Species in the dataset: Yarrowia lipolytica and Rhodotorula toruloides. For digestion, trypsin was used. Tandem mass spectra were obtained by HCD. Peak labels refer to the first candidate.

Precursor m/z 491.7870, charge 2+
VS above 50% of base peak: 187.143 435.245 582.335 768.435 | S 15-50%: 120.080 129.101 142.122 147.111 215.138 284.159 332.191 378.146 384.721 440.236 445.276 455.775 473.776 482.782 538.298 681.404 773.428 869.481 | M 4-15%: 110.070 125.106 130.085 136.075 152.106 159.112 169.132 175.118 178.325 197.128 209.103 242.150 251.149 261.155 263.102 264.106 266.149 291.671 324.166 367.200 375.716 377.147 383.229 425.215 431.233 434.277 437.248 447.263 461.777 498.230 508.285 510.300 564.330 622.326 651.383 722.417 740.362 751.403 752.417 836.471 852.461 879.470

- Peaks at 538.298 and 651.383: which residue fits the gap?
  The gap equals 113.085 and corresponds to leucine or isoleucine (L/I), which has a residue mass of 113.084.

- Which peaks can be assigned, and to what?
  147.111 (y1 +K), 261.155 (y2 +N), 332.191 (y3 +A), 445.276 (y4 +I), 582.335 (y5 +H), 291.671 (y5++), 681.404 (y6 +V), 768.435 (y7 +S), 384.721 (y7++), 869.481 (y8 +T), 435.245 (y8++), 215.138 (b2 +LT), 538.298 (b5 +SVH), 651.383 (b6 +I), 722.417 (b7 +A), 129.101 (y1-H2O), 130.085 (y1-NH3), 751.403 (y7-NH3), 375.716 (y7-H2O++), 852.461 (y8-NH3), 197.128 (b2-H2O), 284.159 (b3-H2O), 383.229 (b4-H2O), 187.143 (a2), 510.300 (a5), 482.782 (precursor-H2O++), 251.149 (internal HI), 324.166 (internal SVH), 425.215 (internal TSVH), 437.248 (internal SVHI), 110.070 (immonium H)

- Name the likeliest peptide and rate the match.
  LTSVHIANK
Assignment confidence: very high

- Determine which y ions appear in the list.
  y1, y2, y3, y4, y5, y6, y7 and y8.

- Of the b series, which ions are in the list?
  b2, b5, b6 and b7.